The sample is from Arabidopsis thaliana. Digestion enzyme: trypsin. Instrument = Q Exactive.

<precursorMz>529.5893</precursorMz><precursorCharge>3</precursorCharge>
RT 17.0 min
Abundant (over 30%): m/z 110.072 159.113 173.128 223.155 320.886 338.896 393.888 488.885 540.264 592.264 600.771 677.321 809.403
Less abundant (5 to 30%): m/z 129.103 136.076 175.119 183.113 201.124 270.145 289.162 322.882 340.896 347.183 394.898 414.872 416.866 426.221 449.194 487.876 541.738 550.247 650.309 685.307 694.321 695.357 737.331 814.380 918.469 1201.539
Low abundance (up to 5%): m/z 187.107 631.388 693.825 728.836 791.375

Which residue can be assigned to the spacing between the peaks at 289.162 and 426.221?
The interval measures 137.059 and matches histidine (H), residue mass 137.059.

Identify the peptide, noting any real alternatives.
LSSVTGNNHHNHNR
Confidence in the match: firm, 99%

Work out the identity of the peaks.
175.119: y1
289.162: y2
426.221: y3
540.264: y4
677.321: y5
814.380: y6
550.247: y9(2+)
600.771: y10(2+)
650.309: y11(2+)
693.825: y12(2+)
737.331: y13(2+)
201.124: b2
541.738: y9-NH3(2+)
592.264: y10-NH3(2+)
685.307: y12-NH3(2+)
183.113: b2-H2O
270.145: b3-H2O
173.128: a2
159.113: int. SV-CO
187.107: int. SV
110.072: immonium H

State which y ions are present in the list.
y1, y2, y3, y4, y5, y6, y9, y10, y11, y12 and y13.